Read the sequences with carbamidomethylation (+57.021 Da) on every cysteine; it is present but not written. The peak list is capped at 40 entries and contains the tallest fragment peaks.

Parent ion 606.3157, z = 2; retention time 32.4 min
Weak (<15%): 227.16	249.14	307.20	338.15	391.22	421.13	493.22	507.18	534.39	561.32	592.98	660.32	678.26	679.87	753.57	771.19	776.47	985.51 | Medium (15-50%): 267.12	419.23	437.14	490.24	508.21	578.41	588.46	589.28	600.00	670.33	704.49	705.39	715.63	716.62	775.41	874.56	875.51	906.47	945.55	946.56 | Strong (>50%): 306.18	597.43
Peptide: EHAVAVALDMR
How sure: 0.99
Other contenders: none
Formula: C51H86N16O16S; Monoisotopic mass: 1210.6128 Da; Error: +3.3 ppm; Backbone bonds with an ion: 7 of 10; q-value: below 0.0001; Stretches of unproven order: E1-H2, V6-A7, M10-R11
Fragment annotation: parent-H2O²⁺ (597.43) | y(2) (306.18) | y(7) (775.41) | y(9) (945.55) | b(6)-H2O (589.28) | y(8) (874.56) | b(5) (508.21) | b(4)-H2O (419.23) | b(2) (267.12) | b(9) (906.47) | b(5)-H2O (490.24) | y(6) (704.49) | y(9) iso1 (946.56) | b(4) (437.14) | y(8) iso1 (875.51) | b(3) (338.15) | b(2)-H2O (249.14) | y(3) (421.13) | y(7) iso1 (776.47) | y(4) (534.39) | b(7)-H2O (660.32) | b(7) (678.26)

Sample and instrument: Species: Cutibacterium granulosum DSM 20700. Proteins were subjected to digestion with trypsin. Data were collected with CID fragmentation on Orbitrap Fusion Lumos. Expect fragment mass errors of up to 0.5 m/z.